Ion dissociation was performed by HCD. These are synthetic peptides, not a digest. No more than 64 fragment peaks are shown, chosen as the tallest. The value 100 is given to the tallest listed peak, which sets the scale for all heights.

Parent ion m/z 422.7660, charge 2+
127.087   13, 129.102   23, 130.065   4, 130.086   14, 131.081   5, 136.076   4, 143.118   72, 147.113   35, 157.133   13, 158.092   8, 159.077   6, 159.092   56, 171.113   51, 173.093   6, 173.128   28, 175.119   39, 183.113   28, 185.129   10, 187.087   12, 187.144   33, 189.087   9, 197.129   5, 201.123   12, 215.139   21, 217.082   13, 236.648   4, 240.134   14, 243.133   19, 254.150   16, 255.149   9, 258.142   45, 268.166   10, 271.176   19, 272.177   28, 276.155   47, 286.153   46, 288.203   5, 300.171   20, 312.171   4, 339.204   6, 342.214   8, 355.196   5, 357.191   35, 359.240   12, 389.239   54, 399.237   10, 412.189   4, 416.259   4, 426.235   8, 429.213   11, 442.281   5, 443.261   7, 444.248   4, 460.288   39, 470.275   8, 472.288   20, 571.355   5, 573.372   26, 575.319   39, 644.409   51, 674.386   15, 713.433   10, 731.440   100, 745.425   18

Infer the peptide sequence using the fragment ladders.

Precursor m/z 422.7660 at 2+ works out to 843.517 Da neutral mass.

The y ladder begins at 19.018 (water plus a proton) and is read from the C-terminus:
y1 175.119: +156.101 = R
y2 288.203: +113.084 = L/I
y3 359.240: +71.037 = A
y4 460.288: +101.048 = T
y5 573.372: +113.084 = L/I
y6 644.409: +71.037 = A
y7 731.440: +87.031 = S
Last y ion to MH+: 113.08 = L/I

Sequence matched: ISALTALR (theoretical mass 843.518 Da). Caveat: nothing in these steps tells L from I.

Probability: 0.99
Ion assignments:
y7: 731.440
y6: 644.409
y4: 460.288
y1: 175.119
b2-18: 183.113
a2: 173.128
y5: 573.372
y2-17: 271.176
b3-18: 254.150
y3: 359.240
b2: 201.123
y7-18: 713.433
y1-17: 158.092
y3-17: 342.214
y4-17: 443.261
y2: 288.203
y4-18: 442.281